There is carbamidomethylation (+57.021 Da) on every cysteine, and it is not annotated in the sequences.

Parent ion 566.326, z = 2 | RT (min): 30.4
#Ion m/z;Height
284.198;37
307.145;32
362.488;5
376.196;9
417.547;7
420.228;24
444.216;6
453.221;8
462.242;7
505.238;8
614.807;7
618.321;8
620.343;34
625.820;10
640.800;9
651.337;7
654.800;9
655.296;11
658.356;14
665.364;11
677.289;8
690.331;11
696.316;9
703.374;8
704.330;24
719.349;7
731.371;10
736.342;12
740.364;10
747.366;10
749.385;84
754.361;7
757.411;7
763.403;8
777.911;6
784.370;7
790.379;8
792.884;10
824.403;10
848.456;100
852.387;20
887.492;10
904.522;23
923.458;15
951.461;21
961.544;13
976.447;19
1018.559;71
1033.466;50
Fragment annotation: b3 (284.198); y2 (307.145); y3 (420.228); y5 (620.343); y6-H2O (731.371); y6 (749.385); y7 (848.456); y8 (961.544); y9 (1018.559)
Interpretation: IGIVESILCK
Confidence: secure
Also possible: nothing close
PTMs: only the fixed ones
Intensity explained: 47%
Cleavages seen: 7 of 9
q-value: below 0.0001
From protein: HAMP domain/HD domain protein (MXAN_2061, Q1DAN3)
Protein positions: 429-438

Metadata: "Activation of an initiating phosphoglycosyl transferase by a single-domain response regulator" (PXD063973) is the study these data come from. Species: Myxococcus xanthus DK 1622. Experimental condition: strain: DK1622 background; material: cells. Peptides were produced with trypsin as the protease. The mass spectrometer used was Orbitrap Exploris 480, with HCD as the fragmentation method.